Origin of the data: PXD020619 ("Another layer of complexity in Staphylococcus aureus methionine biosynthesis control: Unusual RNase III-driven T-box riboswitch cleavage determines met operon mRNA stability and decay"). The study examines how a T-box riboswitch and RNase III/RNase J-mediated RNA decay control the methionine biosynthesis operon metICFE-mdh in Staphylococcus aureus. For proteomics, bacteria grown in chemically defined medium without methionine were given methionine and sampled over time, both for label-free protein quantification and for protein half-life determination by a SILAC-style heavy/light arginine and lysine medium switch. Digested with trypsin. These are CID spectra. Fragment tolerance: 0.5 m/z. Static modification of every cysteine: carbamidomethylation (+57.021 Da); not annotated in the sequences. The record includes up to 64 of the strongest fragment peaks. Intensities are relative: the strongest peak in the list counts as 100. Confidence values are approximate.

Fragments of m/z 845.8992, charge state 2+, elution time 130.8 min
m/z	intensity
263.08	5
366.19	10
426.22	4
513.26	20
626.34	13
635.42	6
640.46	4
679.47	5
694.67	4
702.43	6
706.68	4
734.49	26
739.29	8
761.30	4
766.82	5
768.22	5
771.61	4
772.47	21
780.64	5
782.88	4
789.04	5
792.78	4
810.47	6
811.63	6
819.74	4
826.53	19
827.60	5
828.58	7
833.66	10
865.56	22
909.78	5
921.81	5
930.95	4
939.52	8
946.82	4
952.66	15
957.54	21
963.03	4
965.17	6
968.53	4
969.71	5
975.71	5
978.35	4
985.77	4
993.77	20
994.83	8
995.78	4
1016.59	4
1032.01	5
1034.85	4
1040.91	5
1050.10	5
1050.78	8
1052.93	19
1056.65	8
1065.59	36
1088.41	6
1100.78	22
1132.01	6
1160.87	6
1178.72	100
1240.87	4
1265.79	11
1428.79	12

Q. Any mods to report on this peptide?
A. No reportable modification.

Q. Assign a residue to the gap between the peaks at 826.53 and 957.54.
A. The residue matching the gap of 131.01 is methionine (M), residue mass 131.04.

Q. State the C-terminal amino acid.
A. Glutamate (E)

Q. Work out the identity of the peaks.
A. 263.08 y2 +DE, 426.22 y3 +Y, 513.26 y4 +S, 626.34 y5 +I, 739.29 y6 +L, 826.53 y7 +S, 957.54 y8 +M, 1056.65 y9 +V, 635.42 b5, 734.49 b6 +V, 865.56 b7 +M, 952.66 b8 +S, 1065.59 b9 +L, 1178.72 b10 +I, 1265.79 b11 +S, 1428.79 b12 +Y, 772.47 b13++ +D, 939.52 y8-H2O, 827.60 y7 iso1

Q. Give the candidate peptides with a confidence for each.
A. IKDYDVMSLISYDE
Certainty: near certain
Other possibilities: n/a